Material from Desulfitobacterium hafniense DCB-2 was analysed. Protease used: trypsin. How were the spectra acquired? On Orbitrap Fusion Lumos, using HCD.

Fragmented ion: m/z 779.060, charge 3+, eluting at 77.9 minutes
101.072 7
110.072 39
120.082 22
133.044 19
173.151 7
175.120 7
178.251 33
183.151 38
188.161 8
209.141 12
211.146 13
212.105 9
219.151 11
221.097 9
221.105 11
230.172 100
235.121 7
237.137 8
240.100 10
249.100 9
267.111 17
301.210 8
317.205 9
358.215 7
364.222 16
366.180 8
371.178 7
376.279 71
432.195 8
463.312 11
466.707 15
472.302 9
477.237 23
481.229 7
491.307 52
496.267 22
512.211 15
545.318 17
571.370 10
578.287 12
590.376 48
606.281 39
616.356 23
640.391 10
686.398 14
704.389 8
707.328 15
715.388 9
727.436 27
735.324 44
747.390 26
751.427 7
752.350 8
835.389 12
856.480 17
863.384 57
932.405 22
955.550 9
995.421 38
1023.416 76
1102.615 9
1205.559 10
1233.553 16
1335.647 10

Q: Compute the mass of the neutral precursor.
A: 2334.158 Da. Working: subtract the proton mass 1.00728 from the m/z, then multiply by 3.

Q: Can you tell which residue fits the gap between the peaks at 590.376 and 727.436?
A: Spacing 137.060 -> histidine (H), residue mass 137.059.

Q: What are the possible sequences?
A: (+229.16)-SC(+57.02)EEQC(+57.02)PIFVEHVDK(+229.16) (confident, 99%)

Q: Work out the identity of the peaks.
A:
101.072 Q immonium
110.072 H immonium
120.082 F immonium
133.044 C(cam) immonium
183.151 PI-CO internal
209.141 HV-CO internal
211.146 PI internal
230.172 cleaved tag
237.137 HV internal
249.100 EH-H2O internal
267.111 EH internal
317.205 b1
358.215 PIF internal
364.222 y4 2+
366.180 VEH internal
371.178 C(+57.02)PI internal
376.279 y1
477.237 b2
491.307 y2
578.287 a3
590.376 y3
606.281 b3
707.328 a4
727.436 y4
735.324 b4
835.389 a5
856.480 y5
863.384 b5
955.550 y6
995.421 a6
1023.416 b6
1102.615 y7
1205.559 a8
1233.553 b8

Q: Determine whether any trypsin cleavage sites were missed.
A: No missed sites.

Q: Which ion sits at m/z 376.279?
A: The peak at m/z 376.279 belongs to y1, i.e. the last residue (K), charge 1+.

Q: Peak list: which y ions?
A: y1, y2, y3, y4, y5, y6 and y7.

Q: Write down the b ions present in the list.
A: b1, b2, b3, b4, b5, b6 and b8.